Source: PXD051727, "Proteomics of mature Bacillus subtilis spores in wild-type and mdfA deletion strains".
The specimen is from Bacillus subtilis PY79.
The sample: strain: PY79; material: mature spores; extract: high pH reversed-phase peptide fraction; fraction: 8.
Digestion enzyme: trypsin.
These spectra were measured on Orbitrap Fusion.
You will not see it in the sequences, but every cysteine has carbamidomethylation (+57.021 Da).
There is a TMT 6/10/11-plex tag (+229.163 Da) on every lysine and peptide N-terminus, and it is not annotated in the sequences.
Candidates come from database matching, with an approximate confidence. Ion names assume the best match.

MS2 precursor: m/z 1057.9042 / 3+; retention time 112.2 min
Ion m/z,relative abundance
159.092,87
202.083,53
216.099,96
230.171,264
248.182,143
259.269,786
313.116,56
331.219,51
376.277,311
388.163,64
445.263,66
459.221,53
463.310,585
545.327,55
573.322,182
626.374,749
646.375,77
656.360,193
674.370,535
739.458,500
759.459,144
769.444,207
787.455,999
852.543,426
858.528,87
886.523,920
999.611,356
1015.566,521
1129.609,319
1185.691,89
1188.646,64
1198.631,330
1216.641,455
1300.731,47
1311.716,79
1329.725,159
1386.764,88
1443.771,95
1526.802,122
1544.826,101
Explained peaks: 376.277 -> y1, 463.310 -> y2, 626.374 -> y3, 739.458 -> y4, 852.543 -> y5, 999.611 -> y6, 1185.691 -> y7, 1386.764 -> y9, 331.219 -> b1, 445.263 -> b2, 573.322 -> b3, 674.370 -> b4, 787.455 -> b5, 886.523 -> b6, 1015.566 -> b7, 1129.609 -> b8, 1216.641 -> b9, 1329.725 -> b10, 1443.771 -> b11, 1544.826 -> b12, 656.360 -> b4-H2O, 769.444 -> b5-H2O, 1198.631 -> b9-H2O, 1311.716 -> b10-H2O, 1526.802 -> b12-H2O, 545.327 -> a3, 646.375 -> a4, 759.459 -> a5, 858.528 -> a6, 1188.646 -> a9, 202.083 -> internal NS, 216.099 -> internal NT, 388.163 -> internal SNW, 159.092 -> immonium W, 230.171 -> intact tag
ID: TNQTLVENSLNTQLSNWFLLYSK
Confidence in the match: 99%
Other possibilities: none
Modifications: only the fixed ones | Theoretical neutral mass: 3170.7018 Da | Cleavages seen: 20 of 22 | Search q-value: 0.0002 | From protein: Metalloregulation DNA-binding stress protein (mrgA, P37960) | Protein positions: 8-30 | Taxon: Bacillus subtilis | Residues whose order the peaks leave open: Q13-L14, S15-N16